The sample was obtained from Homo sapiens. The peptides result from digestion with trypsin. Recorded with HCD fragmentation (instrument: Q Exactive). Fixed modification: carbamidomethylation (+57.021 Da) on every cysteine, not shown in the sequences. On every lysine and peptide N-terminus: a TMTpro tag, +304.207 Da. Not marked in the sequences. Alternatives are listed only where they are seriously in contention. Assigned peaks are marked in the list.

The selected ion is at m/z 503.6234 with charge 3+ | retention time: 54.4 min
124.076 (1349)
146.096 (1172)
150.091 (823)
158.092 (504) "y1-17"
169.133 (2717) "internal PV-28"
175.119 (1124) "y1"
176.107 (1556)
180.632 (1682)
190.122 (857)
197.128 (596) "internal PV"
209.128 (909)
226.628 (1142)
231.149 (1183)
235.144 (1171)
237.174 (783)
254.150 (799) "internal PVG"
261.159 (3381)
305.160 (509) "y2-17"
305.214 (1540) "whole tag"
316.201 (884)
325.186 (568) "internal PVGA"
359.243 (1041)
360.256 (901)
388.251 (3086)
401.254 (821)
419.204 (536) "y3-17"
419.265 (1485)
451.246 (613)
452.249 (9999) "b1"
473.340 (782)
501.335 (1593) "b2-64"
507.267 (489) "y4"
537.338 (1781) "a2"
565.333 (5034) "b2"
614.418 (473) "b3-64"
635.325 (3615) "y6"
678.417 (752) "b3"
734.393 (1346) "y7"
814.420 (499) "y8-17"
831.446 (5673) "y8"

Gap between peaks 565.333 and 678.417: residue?
The gap equals 113.084 and corresponds to leucine or isoleucine (L/I), which has a residue mass of 113.084.

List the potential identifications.
M(ox)ILPVGAANFR (confident)

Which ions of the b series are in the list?
b1, b2 and b3.

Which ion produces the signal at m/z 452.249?
What appears at m/z 452.249 is b1, namely the first residue (M), charge 1+.